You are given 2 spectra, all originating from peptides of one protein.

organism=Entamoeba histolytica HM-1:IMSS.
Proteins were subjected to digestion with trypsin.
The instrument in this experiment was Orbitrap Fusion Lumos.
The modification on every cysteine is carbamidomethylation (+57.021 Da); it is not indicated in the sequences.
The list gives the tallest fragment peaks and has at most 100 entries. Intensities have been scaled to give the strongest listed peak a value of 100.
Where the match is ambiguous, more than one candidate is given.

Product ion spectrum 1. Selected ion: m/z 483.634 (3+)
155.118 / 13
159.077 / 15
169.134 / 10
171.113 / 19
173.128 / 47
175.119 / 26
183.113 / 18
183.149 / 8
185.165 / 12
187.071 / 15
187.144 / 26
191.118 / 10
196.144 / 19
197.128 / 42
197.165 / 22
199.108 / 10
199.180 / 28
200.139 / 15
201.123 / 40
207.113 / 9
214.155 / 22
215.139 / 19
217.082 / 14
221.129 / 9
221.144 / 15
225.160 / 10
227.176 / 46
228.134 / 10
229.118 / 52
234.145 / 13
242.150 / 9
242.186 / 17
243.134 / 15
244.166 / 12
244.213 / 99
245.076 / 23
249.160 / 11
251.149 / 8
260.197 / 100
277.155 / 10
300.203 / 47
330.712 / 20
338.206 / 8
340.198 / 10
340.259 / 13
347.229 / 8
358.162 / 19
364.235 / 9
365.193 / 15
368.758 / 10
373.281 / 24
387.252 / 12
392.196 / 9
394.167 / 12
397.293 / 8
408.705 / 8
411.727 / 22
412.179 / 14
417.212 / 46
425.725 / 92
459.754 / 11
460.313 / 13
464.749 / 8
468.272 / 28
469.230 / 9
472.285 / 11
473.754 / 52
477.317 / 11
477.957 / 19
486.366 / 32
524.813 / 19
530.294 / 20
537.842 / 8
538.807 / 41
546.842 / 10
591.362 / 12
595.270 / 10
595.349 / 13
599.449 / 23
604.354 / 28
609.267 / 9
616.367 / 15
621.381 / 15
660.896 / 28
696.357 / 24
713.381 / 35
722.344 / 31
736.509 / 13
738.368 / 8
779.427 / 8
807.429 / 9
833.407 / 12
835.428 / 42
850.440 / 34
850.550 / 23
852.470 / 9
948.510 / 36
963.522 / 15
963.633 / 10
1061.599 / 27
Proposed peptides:
1) KLDEINHLILIK | secure
Annotated peaks: 260.20 (y2), 373.28 (y3), 187.14 (y3²⁺), 486.37 (y4), 599.45 (y5), 736.51 (y6), 368.76 (y6²⁺), 850.55 (y7), 963.63 (y8), 546.84 (y9²⁺), 604.35 (y10²⁺), 660.90 (y11²⁺), 242.19 (b2), 713.38 (b6), 850.44 (b7), 425.73 (b7²⁺), 963.52 (b8), 538.81 (b9²⁺), 595.35 (b10²⁺), 537.84 (y9-H2O²⁺), 225.16 (b2-NH3), 469.23 (b4-NH3), 696.36 (b6-NH3), 833.41 (b7-NH3), 417.21 (b7-NH3²⁺), 473.75 (b8-NH3²⁺), 530.29 (b9-NH3²⁺), 477.96 (parent-NH3³⁺), 340.26 (int. LIL), 358.16 (int. LDE), 364.24 (int. HLI), 365.19 (int. INH), 477.32 (int. HLIL)

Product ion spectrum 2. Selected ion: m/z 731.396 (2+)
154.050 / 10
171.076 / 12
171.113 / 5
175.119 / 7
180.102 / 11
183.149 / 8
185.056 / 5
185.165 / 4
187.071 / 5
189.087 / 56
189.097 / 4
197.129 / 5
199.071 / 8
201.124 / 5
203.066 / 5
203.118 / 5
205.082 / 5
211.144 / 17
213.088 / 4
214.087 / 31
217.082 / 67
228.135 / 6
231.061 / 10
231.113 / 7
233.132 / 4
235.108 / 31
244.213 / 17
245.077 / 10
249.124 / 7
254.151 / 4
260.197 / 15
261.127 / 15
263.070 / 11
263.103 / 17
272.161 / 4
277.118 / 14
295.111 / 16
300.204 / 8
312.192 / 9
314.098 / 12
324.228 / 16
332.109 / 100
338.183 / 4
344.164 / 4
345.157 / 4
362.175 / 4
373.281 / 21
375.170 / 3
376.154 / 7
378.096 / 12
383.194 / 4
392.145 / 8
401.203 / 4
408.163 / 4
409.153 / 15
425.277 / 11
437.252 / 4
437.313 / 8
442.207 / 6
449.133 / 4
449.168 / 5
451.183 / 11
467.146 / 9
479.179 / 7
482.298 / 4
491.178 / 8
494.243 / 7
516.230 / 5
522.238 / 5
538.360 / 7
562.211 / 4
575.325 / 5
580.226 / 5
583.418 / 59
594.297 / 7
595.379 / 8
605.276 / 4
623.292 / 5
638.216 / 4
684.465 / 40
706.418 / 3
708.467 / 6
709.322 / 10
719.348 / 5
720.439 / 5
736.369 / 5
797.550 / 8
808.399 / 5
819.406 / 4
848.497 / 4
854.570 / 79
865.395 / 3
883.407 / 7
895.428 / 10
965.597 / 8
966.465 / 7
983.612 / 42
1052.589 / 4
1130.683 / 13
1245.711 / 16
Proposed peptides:
1) SEDFEGITPILLK | secure
Annotated peaks: 260.20 (y2), 373.28 (y3), 583.42 (y5), 684.47 (y6), 797.55 (y7), 854.57 (y8), 983.61 (y9), 1130.68 (y10), 1245.71 (y11), 217.08 (b2), 332.11 (b3), 479.18 (b4), 965.60 (y9-H2O), 199.07 (b2-H2O), 314.10 (b3-H2O), 189.09 (a2), 451.18 (a4), 171.11 (int. GI), 183.15 (int. PI-CO), 187.07 (int. EG), 211.14 (int. PI), 235.11 (int. DF-CO), 245.08 (int. ED), 249.12 (int. FE-CO), 254.15 (int. GIT-H2O), 263.10 (int. DF), 272.16 (int. GIT), 277.12 (int. FE), 312.19 (int. ITP), 324.23 (int. PIL), 392.15 (int. EDF), 401.20 (int. EGIT), 425.28 (int. ITPI), 437.31 (int. PILL), 449.17 (int. DFEG)

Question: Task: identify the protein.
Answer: Uncharacterized protein (EHI_120860, C4M7Q2).

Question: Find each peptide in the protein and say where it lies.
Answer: SEDFEGITPILLK (263-275), KLDEINHLILIK (782-793).

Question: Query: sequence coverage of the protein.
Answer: Coverage 3% (25/880 residues).